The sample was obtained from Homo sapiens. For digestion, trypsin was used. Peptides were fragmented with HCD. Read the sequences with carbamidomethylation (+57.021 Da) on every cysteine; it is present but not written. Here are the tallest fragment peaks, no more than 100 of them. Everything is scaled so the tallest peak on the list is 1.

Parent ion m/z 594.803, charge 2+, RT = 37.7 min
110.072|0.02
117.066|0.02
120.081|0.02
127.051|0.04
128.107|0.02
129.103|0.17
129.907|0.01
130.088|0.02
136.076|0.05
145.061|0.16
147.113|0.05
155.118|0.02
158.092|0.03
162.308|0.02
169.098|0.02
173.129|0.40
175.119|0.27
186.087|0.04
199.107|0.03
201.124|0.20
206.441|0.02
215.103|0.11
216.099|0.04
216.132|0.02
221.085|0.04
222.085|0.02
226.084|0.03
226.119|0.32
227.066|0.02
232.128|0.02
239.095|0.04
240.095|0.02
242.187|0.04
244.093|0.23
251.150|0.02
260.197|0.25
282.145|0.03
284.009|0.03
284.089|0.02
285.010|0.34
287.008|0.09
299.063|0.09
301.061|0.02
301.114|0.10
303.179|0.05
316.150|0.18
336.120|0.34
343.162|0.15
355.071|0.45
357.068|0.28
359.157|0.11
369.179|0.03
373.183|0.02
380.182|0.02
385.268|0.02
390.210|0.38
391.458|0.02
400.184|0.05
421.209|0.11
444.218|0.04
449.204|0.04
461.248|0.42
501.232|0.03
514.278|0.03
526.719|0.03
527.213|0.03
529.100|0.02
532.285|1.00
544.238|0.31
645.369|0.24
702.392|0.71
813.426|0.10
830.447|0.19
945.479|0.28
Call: (+43.01)-TVDQGIAASQR - almost certain, 99%
Modified residues: carbamylation on the N-terminus; Calculated monoisotopic mass: 1187.5895 Da; Protein: Glucokinase regulatory protein (GCKR, Q14397); Protein's organism: Homo sapiens; Precursor neutral mass: 1187.591 Da; Order not fixed by the main ion series: none
Explained peaks: 117.066 -> a1; 145.061 -> b1; 158.092 -> y1-NH3; 175.119 -> y1; 186.087 -> internal-QG; 215.103 -> internal-VD; 216.099 -> internal-SQ; 216.132 -> a2; 226.119 -> b2-H2O; 244.093 -> internal-DQ; 301.114 -> internal-DQG; 303.179 -> y2; 343.162 -> internal-VDQ; 359.157 -> b3; 373.183 -> y3-NH3; 390.210 -> y3; 400.184 -> internal-VDQG; 444.218 -> y4-NH3; 461.248 -> y4; 514.278 -> y5-H2O; 527.213 -> b5-NH3; 532.285 -> y5; 544.238 -> b5; 645.369 -> y6; 702.392 -> y7; 813.426 -> y8-NH3; 830.447 -> y8; 945.479 -> y9